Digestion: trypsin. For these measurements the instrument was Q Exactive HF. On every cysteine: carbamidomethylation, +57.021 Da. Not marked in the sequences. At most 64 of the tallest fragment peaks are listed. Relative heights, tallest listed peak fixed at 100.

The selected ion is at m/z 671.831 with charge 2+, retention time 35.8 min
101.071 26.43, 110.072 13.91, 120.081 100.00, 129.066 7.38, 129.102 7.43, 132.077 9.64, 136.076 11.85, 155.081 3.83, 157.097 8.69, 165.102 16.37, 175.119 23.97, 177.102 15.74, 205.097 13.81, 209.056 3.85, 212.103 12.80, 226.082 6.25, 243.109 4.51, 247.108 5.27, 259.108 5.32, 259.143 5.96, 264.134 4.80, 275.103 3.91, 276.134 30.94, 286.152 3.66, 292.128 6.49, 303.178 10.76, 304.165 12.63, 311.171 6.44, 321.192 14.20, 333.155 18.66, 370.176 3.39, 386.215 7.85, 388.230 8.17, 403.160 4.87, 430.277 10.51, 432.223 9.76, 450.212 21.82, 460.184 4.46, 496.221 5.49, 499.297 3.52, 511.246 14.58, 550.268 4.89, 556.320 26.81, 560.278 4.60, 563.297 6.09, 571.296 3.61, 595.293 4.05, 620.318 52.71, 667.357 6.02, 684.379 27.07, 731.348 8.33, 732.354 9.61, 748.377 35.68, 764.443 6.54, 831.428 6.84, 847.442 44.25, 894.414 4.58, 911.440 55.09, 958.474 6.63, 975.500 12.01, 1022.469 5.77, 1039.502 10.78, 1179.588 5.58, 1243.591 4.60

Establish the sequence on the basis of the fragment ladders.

The precursor at m/z 671.831, charge 2+, has a neutral mass of 1341.647 Da.

y ions: C-terminus first, starting mass water plus a proton (19.018):
y1 175.119: +156.101 = R
y2 303.178: +128.059 = Q
y3 450.212: +147.034 = M(+15.99)
y4 563.297: +113.085 = L/I
y5 620.318: +57.021 = G
y6 748.377: +128.059 = Q
y7 911.440: +163.063 = Y
y8 1039.502: +128.062 = Q
y10 1243.591: +204.089 = perhaps F + G (order unknown)
MH+ exceeds the last y ion by 99.06, corresponding to V

The b series is read from the N-terminus and starts from a proton (1.007):
b ion 157.097: +156.090 = perhaps R, or G + V (order unknown)
b ion 304.165: +147.068 = F
b ion 432.223: +128.058 = Q
b ion 595.293: +163.070 = Y

Across the two ladders, b 157.097 to the complement of y 1243.591: 57.03 = G

The spectrum matches VGFQYQGIM[Oxidation]QR, whose calculated mass is 1341.650 Da. The mass differences alone cannot distinguish L from I.

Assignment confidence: 0.99
What each peak is:
| m/z | ion |
|---|---|
| 101.071 | immonium Q |
| 120.081 | immonium F |
| 129.102 | a2 |
| 136.076 | immonium Y |
| 157.097 | b2 |
| 175.119 | y1 |
| 177.102 | GF-CO internal |
| 205.097 | GF internal |
| 264.134 | QY-CO internal |
| 276.134 | FQ internal |
| 286.152 | b3-H2O |
| 292.128 | QY internal |
| 303.178 | y2 |
| 304.165 | b3 |
| 333.155 | GFQ internal |
| 386.215 | y3-CH4SO |
| 432.223 | b4 |
| 450.212 | y3 |
| 496.221 | GFQY internal |
| 499.297 | y4-CH4SO |
| 556.320 | y5-CH4SO |
| 563.297 | y4 |
| 595.293 | b5 |
| 620.318 | y5 |
| 684.379 | y6-CH4SO |
| 731.348 | y6-NH3 |
| 748.377 | y6 |
| 847.442 | y7-CH4SO |
| 894.414 | y7-NH3 |
| 911.440 | y7 |
| 975.500 | y8-CH4SO |
| 1022.469 | b9-H2O |
| 1039.502 | y8 |
| 1179.588 | y10-CH4SO |
| 1243.591 | y10 |